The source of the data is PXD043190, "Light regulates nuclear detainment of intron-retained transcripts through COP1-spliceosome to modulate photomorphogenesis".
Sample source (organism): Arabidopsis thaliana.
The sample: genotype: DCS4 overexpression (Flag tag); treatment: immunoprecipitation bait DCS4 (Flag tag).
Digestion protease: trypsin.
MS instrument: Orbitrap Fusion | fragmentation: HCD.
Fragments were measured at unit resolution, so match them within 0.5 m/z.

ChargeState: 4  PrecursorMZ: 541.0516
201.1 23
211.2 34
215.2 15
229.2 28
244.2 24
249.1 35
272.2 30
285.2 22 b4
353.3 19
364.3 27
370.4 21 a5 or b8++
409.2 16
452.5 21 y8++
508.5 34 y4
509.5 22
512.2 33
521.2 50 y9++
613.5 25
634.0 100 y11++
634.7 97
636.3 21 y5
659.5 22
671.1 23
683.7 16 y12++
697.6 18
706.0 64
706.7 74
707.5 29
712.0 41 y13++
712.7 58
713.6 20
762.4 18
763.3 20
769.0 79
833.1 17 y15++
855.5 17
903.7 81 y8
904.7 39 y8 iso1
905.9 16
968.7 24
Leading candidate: GGIGLVELGVPEHPVAQPVHR
Conf.: high
Modifications: none; Error: -1.4 ppm; Backbone bonds with an ion: 9 of 20; Specificity: one end was not made by the enzyme